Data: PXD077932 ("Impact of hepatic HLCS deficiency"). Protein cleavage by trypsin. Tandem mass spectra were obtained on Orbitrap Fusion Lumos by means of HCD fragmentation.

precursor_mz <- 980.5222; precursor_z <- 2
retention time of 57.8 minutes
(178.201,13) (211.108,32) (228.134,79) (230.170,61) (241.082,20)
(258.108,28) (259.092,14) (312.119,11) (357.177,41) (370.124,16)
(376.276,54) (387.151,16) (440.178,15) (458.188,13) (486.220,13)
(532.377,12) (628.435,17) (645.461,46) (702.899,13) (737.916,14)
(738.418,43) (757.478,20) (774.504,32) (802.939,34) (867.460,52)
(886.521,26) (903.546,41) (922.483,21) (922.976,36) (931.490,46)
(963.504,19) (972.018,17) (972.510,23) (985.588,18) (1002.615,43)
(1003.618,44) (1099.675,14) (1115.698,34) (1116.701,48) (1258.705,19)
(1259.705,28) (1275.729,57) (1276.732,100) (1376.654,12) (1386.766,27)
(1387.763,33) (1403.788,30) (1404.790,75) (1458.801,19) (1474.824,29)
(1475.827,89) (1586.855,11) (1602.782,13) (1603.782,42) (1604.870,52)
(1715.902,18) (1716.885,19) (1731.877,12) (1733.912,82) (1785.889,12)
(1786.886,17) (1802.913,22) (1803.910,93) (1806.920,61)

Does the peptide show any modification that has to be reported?
Yes. Present: carbamidomethylation on C7 and a TMT 6/10/11-plex tag on K14.

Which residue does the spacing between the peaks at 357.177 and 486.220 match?
For a gap of 129.043, the match is glutamate (E), with residue mass 129.043.

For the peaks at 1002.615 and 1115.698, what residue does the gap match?
Taking the difference yields 113.083, in agreement with leucine or isoleucine (L/I), residue mass 113.084.

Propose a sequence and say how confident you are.
1. VQEEAQC[+57.0215]LVEELRK[+229.1629]: 0.99

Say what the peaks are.
211.11,b2-NH3
228.13,b2
230.17,cleaved tag
357.18,b3
376.28,y1
387.15,int(QEE)
458.19,int(QEEA)
486.22,b4
532.38,y2
628.44,y3-NH3
645.46,y3
737.92,y10^2
757.48,y4-NH3
774.50,y4
886.52,y5-NH3
903.55,y5
922.48,y13-NH3^2
922.98,y13-NH3^2 isotope
985.59,y6-NH3
1002.62,y6
1003.62,y6 isotope
1115.70,y7
1258.71,y8-NH3
1259.71,y8-NH3 isotope
1275.73,y8
1386.77,y9-NH3
1387.76,y9-NH3 isotope
1403.79,y9
1474.82,y10
1586.86,y11-NH3

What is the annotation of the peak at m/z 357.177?
The signal at m/z 357.177 is annotated b3: the first 3 residues (VQE), charge 1+.

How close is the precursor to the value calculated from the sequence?
Calc. m/z 980.5222, error 0.0 ppm.

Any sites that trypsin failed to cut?
Yes, 1; the enzyme did not cut after R13.

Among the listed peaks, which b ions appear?
b2, b3 and b4.